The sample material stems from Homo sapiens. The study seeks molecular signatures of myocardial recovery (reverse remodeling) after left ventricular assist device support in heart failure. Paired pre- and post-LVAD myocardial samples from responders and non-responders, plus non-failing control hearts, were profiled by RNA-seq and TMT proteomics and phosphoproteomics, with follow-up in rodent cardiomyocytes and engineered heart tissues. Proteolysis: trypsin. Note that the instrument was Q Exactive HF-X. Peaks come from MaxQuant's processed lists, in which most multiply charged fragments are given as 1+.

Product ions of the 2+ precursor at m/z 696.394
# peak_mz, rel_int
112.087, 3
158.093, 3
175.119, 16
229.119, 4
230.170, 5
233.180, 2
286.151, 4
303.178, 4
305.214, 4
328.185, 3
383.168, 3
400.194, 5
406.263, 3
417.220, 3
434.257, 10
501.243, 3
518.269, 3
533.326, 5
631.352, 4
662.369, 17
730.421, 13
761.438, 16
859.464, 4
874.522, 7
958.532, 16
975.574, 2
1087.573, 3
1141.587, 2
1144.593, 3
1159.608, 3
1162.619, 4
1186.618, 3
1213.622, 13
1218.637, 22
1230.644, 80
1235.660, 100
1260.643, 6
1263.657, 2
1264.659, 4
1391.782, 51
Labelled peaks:
- 112.09: immonium R-NH3
- 158.09: y1-NH3
- 175.12: y1
- 286.15: y2-NH3
- 303.18: y2
- 305.21: cleaved tag
- 328.19: int. VEV
- 400.19: y3-NH3
- 406.26: a1
- 417.22: y3
- 434.26: b1
- 501.24: y4-NH3
- 518.27: y4
- 533.33: b2
- 631.35: y5
- 662.37: b3
- 730.42: y6
- 761.44: b4
- 859.46: y7
- 874.52: b5
- 958.53: y8
- 975.57: b6
- 1391.78: precursor
Candidates, best first:
1. [TMTpro]-Q[Deamidated]VEVLTNQR (99%)
Molecular formula: C53[13C]7H103N15[15N]2O20
Intensity explained: 43%
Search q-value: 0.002
Species: Homo sapiens
Observed mass: 1390.773 Da